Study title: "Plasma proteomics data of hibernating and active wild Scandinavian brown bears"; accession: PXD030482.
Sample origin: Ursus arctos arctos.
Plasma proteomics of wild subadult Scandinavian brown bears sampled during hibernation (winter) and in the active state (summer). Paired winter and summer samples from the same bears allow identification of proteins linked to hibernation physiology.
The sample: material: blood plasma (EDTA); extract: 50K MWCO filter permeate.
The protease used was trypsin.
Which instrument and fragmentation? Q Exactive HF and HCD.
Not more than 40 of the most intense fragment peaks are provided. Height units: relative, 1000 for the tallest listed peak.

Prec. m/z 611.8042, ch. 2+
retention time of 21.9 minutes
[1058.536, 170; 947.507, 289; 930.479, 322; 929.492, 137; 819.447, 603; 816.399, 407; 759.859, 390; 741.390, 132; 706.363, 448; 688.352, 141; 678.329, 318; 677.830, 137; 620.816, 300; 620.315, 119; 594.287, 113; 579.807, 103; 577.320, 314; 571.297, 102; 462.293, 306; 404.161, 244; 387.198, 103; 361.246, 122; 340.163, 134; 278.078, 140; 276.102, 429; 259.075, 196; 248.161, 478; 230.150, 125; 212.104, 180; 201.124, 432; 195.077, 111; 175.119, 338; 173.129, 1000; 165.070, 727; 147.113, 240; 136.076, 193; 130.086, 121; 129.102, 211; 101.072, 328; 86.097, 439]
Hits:
1. M(+15.99)QQLEDTLTK: 99%
Elemental formula: C50H87N13O20S | Calculated monoisotopic mass: 1221.5911 Da | Mass error: +2.2 ppm | Share of listed intensity explained: 55% | Bond coverage: 8 of 9 | Precursor neutral mass: 1221.594 Da | Order not fixed by the main ion series: M1-Q2
Marked peaks: y7 (819.447), y2 (248.161), y6 (706.363), immonium L/I (86.097), b2 (276.102), immonium Q (101.072), y8-NH3 (930.479), y5 (577.320), y4 (462.293), y8 (947.507), b3 (404.161), y1 (147.113), y1-H2O (129.102), b2-NH3 (259.075), b2-CH4SO (212.104), y9-NH3 (1058.536), y6-H2O (688.352), y8-H2O (929.492), b3-CH4SO (340.163), y2-H2O (230.150), y3 (361.246), y1-NH3 (130.086), p-CH4SO^2 (579.807)